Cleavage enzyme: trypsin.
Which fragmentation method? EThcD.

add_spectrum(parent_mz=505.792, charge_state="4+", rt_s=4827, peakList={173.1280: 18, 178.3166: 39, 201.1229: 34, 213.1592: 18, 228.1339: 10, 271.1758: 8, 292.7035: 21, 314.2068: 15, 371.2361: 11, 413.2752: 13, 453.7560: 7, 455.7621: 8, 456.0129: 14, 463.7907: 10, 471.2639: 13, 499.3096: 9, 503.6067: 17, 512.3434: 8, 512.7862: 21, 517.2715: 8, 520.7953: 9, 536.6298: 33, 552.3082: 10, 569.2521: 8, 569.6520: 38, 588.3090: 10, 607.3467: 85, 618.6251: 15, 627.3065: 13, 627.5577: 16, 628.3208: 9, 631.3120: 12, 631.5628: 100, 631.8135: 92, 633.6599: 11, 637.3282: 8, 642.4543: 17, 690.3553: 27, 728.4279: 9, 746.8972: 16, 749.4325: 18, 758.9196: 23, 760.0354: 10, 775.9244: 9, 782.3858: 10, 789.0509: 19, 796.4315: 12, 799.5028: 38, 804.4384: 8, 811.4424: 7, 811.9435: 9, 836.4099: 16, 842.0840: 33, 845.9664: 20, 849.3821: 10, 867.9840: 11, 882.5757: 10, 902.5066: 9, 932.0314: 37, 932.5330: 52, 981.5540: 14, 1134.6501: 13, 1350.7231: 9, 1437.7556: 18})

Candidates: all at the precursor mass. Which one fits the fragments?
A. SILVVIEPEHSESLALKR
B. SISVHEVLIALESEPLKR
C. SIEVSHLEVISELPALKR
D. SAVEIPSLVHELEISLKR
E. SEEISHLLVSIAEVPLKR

A
b, y, c and z ions matched: 25 for A, 6 for B, 7 for C, 3 for D and 4 for E.

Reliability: 90%
Competing matches: SILVVLEPEHSESLALKR 10%
What each peak is, taking the likeliest candidate:
a2 173.1280
b2 201.1229
internal-LV 213.1592
z5^2 292.7035
b3 314.2068
b4 413.2752
y16^4 455.7621
y16^4 iso1 456.0129
y13^3 503.6067
b5 512.3434
z9^2 512.7862
y9^2 520.7953
y14^3 536.6298
y15^3 569.6520
y16^3 607.3467
c6 642.4543
z12^2 690.3553
z13^2 746.8972
c14^2 775.9244
z14^2 796.4315
y14^2 804.4384
c15^2 811.4424
c15^2 iso1 811.9435
z15^2 845.9664
c16^2 867.9840
z16^2 902.5066
c17^2 932.0314
c17^2 iso1 932.5330
c10 1134.6501
c12 1350.7231
c13 1437.7556